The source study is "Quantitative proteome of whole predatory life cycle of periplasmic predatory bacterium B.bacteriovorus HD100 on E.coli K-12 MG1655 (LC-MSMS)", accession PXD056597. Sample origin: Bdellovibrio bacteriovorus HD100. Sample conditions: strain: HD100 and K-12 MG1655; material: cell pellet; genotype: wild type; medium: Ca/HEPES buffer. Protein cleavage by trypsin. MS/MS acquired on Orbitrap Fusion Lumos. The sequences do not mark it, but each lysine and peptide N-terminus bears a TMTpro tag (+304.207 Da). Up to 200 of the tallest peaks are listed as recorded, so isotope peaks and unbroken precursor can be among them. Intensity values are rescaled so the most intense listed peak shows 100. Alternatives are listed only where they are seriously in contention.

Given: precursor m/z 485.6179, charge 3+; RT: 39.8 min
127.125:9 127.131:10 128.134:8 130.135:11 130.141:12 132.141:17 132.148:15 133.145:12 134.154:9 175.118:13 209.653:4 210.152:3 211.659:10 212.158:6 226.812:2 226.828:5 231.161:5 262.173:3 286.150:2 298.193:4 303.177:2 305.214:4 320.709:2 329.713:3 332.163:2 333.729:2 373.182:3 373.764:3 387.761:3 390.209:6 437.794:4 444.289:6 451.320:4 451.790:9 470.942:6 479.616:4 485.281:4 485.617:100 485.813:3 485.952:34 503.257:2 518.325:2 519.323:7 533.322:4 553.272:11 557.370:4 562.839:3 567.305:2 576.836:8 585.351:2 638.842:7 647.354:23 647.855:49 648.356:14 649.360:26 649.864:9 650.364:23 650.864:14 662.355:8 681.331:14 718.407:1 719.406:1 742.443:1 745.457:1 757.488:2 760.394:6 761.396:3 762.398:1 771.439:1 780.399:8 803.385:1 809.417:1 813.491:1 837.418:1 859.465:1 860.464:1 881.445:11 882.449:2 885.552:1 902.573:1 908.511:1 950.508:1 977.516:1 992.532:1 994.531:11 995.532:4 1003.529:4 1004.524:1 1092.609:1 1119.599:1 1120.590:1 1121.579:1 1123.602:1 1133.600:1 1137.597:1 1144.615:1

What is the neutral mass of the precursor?
With 1.00728 as the proton mass, (m/z − 1.00728) × 3 = 1453.832 Da.

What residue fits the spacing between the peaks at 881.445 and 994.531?
Peak-to-peak difference 113.086; matches leucine or isoleucine (L/I), residue mass 113.084.

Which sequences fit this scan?
RITVQYSQR [0.99]

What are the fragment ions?
y1 175.118 | y2 303.177 | y3 390.209 | y4 553.272 | y5 681.331 | y6 780.399 | y7 881.445 | y8 994.531 | b1++ 231.161 | b4++ 387.761 | b5 902.573 | b5++ 451.790 | b6++ 533.322 | b7++ 576.836 | y2-NH3 286.150 | y3-NH3 373.182 | y5-H2O++ 332.163 | b2-NH3 557.370 | b3-NH3++ 329.713 | b4-NH3 757.488 | b5-NH3 885.552 | parent-H2O+++ 479.616 | parent+++ 485.617 | whole tag 305.214 | reporter 127.125 | reporter 127.131 | reporter 128.134 | reporter 130.135 | reporter 130.141 | reporter 132.141 | reporter 132.148 | reporter 133.145 | reporter 134.154 | parent+++ 13C 485.952 | y7 13C 882.449 | y8 13C 995.532

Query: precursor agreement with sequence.
Calculation gives m/z 485.6181, hence an error of -0.5 ppm.

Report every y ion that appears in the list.
y1, y2, y3, y4, y5, y6, y7 and y8.